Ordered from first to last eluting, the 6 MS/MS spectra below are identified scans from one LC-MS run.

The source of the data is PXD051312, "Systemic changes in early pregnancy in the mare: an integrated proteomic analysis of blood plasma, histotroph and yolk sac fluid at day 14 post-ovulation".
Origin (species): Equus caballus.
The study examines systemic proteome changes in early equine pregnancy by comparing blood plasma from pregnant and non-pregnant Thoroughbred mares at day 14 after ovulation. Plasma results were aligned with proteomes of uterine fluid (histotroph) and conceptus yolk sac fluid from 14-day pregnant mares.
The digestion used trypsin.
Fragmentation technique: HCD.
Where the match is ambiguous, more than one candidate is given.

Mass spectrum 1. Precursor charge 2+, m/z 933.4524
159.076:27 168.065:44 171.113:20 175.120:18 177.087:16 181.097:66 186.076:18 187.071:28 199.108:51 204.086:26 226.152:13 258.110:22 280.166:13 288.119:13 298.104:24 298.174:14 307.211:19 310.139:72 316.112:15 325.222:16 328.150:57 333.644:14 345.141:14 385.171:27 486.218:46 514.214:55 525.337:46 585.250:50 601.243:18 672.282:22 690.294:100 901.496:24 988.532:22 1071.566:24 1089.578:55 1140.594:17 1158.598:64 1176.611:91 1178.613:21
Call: KPVTVSSTTSTSPTEGEAS
Probability: 0.90
Alternative assignments: none
Mods: none
Calculated monoisotopic mass: 1864.8902 Da
Residues whose order the peaks leave open: K1-P2, T4-V5, S6-T9, P13-E17, A18-S19
Peak annotations: 159.08 [y2-H2O] | 171.11 [int PT-CO] | 177.09 [y2] | 181.10 [int PT-H2O] | 187.07 [int EG] | 199.11 [int PT] | 226.15 [b2] | 258.11 [int GEA] | 280.17 [int PVT-H2O] | 288.12 [y3-H2O] | 298.10 [int EGE-H2O] | 298.17 [int PVT] | 307.21 [b3-H2O] | 310.14 [int PTE-H2O] | 316.11 [int EGE] | 325.22 [b3] | 328.15 [int PTE] | 345.14 [y4-H2O] | 385.17 [int PTEG] | 514.21 [int PTEGE] | 525.34 [b5] | 585.25 [int PTEGEA] | 672.28 [y7-H2O] | 690.29 [y7] | 901.50 [b9] | 988.53 [b10] | 1071.57 [b11-H2O] | 1089.58 [b11] | 1158.60 [b12-H2O] | 1176.61 [b12]

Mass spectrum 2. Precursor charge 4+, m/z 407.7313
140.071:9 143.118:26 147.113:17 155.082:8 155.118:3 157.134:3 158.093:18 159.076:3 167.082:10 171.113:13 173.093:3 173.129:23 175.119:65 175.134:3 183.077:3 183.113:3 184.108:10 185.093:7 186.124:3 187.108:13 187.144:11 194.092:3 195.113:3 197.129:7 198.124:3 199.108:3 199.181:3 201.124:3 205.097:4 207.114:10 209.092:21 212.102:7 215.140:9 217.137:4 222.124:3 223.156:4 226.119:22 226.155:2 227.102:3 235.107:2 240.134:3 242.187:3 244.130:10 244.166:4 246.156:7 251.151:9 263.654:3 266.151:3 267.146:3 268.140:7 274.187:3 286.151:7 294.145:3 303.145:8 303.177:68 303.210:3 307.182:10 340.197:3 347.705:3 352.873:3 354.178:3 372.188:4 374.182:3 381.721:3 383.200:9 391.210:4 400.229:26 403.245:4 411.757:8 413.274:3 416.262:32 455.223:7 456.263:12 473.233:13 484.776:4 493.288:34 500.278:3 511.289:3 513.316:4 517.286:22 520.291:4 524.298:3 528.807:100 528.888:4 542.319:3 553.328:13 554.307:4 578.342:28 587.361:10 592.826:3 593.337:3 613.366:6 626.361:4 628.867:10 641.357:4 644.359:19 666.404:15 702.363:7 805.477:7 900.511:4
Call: DKQTVAYRLHLGAR
Probability: 0.99
Alternative assignments: none
Mods: none
Calculated monoisotopic mass: 1626.8954 Da
Taxon: Equus caballus
Residues whose order the peaks leave open: D1-K2, L9-H10
Peak annotations: 143.12 [int VA-CO] | 158.09 [y1-NH3] | 171.11 [int VA] | 173.13 [int TV-CO] | 175.12 [y1] | 183.11 [int TV-H2O] | 201.12 [int TV] | 207.11 [int AY-CO] | 223.16 [int LH-CO] | 226.12 [b2-H2O] | 227.10 [b2-NH3] | 235.11 [int AY] | 244.13 [b2] | 246.16 [y2] | 251.15 [int LH] | 286.15 [y3-NH3] | 303.18 [y3] | 352.87 [y9+++] | 354.18 [b3-H2O] | 372.19 [b3] | 391.21 [int AYR] | 403.25 [y7-NH3++] | 411.76 [y7++] | 416.26 [y4] | 455.22 [b4-H2O] | 473.23 [b4] | 484.78 [y8-NH3++] | 493.29 [y8++] | 520.29 [y9-NH3++] | 528.81 [y9++] | 578.34 [y10++] | 628.87 [y11++] | 666.40 [y6] | 805.48 [y7-NH3]

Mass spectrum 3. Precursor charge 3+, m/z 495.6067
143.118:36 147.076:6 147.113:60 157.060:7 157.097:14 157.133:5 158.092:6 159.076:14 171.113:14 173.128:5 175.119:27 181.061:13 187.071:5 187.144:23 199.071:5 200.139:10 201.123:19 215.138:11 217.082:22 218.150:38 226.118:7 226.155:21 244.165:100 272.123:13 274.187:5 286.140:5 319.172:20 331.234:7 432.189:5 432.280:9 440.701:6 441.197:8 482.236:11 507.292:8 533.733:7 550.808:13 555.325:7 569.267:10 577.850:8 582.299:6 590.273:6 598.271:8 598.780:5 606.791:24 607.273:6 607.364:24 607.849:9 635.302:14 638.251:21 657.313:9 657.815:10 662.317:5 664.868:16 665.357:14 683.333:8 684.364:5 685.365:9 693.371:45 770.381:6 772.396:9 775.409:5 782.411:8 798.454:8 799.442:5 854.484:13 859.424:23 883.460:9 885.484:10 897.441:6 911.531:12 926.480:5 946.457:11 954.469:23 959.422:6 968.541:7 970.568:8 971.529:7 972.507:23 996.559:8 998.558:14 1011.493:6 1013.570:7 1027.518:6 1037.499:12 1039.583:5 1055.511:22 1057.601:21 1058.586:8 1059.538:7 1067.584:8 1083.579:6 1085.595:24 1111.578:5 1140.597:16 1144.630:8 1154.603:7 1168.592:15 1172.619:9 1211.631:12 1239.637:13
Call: VGDLSPRQAETLAK
Probability: 0.99
Alternative assignments: none
Mods: none
Calculated monoisotopic mass: 1483.7995 Da
Taxon: Equus caballus
Residues whose order the peaks leave open: P6-E10
Peak annotations: 147.11 [y1] | 157.10 [b2] | 200.14 [y2-H2O] | 201.12 [y2-NH3] | 218.15 [y2] | 272.12 [b3] | 286.14 [int GDL] | 331.23 [y3] | 432.28 [y4] | 507.29 [y9++] | 550.81 [y10++] | 582.30 [int PRQAE] | 664.87 [y12++] | 684.36 [y13-H2O++] | 693.37 [y13++] | 996.56 [y9-NH3] | 1013.57 [y9] | 1083.58 [y10-NH3]
Looks chimeric with: GLTPREFNSYGSR, 3+, precursor 495.25. Ions: 171.11 [b2] | 175.12 [y1] | 319.17 [y3] | 482.24 [y4] | 569.27 [y5] | 959.42 [y8]

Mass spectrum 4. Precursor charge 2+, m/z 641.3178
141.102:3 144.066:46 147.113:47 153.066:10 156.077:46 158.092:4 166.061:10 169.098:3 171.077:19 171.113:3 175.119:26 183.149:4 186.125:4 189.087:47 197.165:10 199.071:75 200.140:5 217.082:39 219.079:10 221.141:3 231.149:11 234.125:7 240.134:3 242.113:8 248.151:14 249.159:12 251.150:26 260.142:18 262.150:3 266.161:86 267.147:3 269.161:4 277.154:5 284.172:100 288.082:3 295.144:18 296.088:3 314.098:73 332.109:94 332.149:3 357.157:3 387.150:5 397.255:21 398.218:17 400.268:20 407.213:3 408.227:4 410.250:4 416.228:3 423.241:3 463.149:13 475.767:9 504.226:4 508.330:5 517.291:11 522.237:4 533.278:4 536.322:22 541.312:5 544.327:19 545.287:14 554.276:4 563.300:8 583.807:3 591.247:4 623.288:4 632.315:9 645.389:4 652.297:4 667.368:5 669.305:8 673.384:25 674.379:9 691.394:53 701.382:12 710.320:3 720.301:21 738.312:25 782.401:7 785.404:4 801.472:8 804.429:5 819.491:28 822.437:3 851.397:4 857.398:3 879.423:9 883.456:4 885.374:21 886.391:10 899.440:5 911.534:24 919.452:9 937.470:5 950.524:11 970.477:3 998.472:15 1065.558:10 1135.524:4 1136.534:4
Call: DTDMKFFIHK
Probability: 0.99
Alternative assignments: none
Mods: none
Calculated monoisotopic mass: 1280.6223 Da
Residues whose order the peaks leave open: none
Peak annotations: 147.11 [y1] | 189.09 [a2] | 199.07 [b2-H2O] | 217.08 [b2] | 251.15 [int IH] | 260.14 [int MK] | 266.16 [y2-H2O] | 267.15 [y2-NH3] | 284.17 [y2] | 295.14 [int FF] | 314.10 [b3-H2O] | 332.11 [b3] | 397.26 [y3] | 398.22 [int FIH] | 407.21 [int MKF] | 408.23 [int FFI] | 410.25 [y6++] | 423.24 [int KFF] | 463.15 [b4] | 475.77 [y7++] | 522.24 [int DMKF] | 533.28 [y8++] | 536.32 [int KFFI] | 544.33 [y4] | 545.29 [int FFIH] | 554.28 [int MKFF] | 583.81 [y9++] | 591.25 [b5] | 632.32 [prec-H2O++] | 674.38 [y5-NH3] | 691.39 [y5] | 710.32 [a6] | 720.30 [b6-H2O] | 738.31 [b6] | 819.49 [y6] | 885.37 [b7] | 950.52 [y7] | 970.48 [a8] | 998.47 [b8] | 1065.56 [y8] | 1135.52 [b9] | 1136.53 [b9 iso1]

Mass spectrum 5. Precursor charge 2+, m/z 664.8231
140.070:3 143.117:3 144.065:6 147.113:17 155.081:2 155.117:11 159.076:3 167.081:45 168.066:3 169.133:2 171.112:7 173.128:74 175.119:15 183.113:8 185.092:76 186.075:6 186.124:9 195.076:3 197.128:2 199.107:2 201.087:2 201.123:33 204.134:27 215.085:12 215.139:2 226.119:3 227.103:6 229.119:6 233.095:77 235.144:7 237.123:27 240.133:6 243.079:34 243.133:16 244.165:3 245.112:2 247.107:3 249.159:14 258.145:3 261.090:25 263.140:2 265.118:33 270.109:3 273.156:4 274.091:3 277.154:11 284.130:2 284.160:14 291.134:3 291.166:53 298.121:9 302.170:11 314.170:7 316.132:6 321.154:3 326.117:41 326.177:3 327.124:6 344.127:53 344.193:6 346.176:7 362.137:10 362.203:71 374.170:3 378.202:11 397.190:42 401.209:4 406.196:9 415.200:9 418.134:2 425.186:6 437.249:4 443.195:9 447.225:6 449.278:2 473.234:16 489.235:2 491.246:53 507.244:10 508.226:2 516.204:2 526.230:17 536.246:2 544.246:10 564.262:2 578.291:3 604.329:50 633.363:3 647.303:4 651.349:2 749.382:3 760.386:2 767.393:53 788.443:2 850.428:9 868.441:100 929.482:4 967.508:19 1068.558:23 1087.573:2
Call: EMTVTYIEASGK
Probability: 0.99
Alternative assignments: none
Mods: none
Calculated monoisotopic mass: 1327.6330 Da
Taxon: Equus caballus
Residues whose order the peaks leave open: E1-M2
Peak annotations: 147.11 [y1] | 159.08 [int AS] | 173.13 [int TV-CO] | 183.11 [int TV-H2O] | 186.12 [y2-H2O] | 201.09 [int EA] | 201.12 [int TV] | 204.13 [y2] | 215.14 [int IE-CO] | 233.10 [a2] | 237.12 [int TY-CO] | 243.08 [b2-H2O] | 243.13 [int IE] | 247.11 [int TY-H2O] | 249.16 [int YI-CO] | 261.09 [b2] | 265.12 [int TY] | 273.16 [y3-H2O] | 277.15 [int YI] | 284.16 [int TVT-H2O] | 291.17 [y3] | 302.17 [int TVT] | 314.17 [int IEA] | 344.13 [b3-H2O] | 344.19 [y4-H2O] | 362.14 [b3] | 362.20 [y4] | 378.20 [int TYI] | 406.20 [int YIE] | 443.20 [b4-H2O] | 473.23 [y5-H2O] | 491.25 [y5] | 507.24 [int TYIE] | 544.25 [b5-H2O] | 604.33 [y6] | 749.38 [y7-H2O] | 767.39 [y7] | 850.43 [y8-H2O] | 868.44 [y8] | 967.51 [y9] | 1068.56 [y10]

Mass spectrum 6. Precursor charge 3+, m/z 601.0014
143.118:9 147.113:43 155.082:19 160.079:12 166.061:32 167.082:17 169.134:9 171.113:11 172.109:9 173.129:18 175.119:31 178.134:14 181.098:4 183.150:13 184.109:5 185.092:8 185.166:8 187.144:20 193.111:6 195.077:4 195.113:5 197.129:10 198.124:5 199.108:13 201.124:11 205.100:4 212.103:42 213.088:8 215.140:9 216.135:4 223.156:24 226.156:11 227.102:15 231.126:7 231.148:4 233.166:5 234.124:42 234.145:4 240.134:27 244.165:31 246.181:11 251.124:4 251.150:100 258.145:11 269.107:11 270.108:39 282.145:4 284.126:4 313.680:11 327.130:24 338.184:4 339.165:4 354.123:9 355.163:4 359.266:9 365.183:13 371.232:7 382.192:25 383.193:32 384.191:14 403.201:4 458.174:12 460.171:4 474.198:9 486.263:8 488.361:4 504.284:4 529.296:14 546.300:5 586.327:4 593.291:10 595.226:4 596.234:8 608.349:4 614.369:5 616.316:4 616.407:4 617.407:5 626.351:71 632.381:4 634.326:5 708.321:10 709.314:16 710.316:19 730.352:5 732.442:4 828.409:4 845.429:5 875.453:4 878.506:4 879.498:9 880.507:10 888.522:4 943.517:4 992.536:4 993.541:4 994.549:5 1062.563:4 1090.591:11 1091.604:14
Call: KFEKVPEGFIPPSTPK
Probability: 0.90
Alternative assignments: none
Mods: none
Calculated monoisotopic mass: 1799.9822 Da
Taxon: Equus caballus
Residues whose order the peaks leave open: K1-V5, P6-E7, G8-F9, P12-T14
Peak annotations: 147.11 [y1] | 226.16 [y2-H2O] | 244.17 [y2] | 313.68 [y6++] | 529.30 [y5] | 614.37 [b5-H2O] | 626.35 [y6] | 632.38 [b5] | 943.52 [y9] | 1062.56 [b9]